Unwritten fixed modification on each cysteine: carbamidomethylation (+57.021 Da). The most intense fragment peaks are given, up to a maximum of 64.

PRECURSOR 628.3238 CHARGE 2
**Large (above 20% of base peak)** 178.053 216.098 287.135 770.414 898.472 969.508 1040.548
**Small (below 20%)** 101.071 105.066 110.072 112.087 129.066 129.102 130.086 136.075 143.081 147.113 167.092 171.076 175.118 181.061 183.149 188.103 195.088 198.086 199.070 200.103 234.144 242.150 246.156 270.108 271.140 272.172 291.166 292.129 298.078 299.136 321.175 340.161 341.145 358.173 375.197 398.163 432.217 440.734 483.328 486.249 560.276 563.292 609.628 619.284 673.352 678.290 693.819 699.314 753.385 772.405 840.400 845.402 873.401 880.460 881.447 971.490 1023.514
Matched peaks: y1 +R = 175.118, y2 +A = 246.156, y3 +E = 375.197, y4 +G = 432.217, y5 +Q = 560.276, y7 +PL = 770.414, y8 +Q = 898.472, y9 +A = 969.508, y10 +A = 1040.548, b2 +SQ = 216.098, b3 +A = 287.135, b4 +A = 358.173, b9 = 881.447, y7-NH3 = 753.385, y8-H2O = 880.460, y8-H2O 2+ = 440.734, y10-NH3 = 1023.514, b2-H2O = 198.086, b2-NH3 = 199.070, b3-NH3 = 270.108, b4-H2O = 340.161, b4-NH3 = 341.145, a2 = 188.103, AA internal = 143.081, QA internal = 200.103, LQ internal = 242.150, QAA internal = 271.140, imm. Q = 101.071, imm. R-NH3 = 112.087
Likeliest peptide: SQAAQPLQGEAR
Chance of being right: 99%
Formula: C51H86N18O19
Precursor error: +1.1 ppm
Share of listed intensity explained: 63%
Measured neutral mass: 1254.633 Da

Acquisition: Material from Homo sapiens was analysed. Conditions of this sample: material: ejaculated spermatozoa. The protease used was trypsin. Fragmentation was carried out by HCD.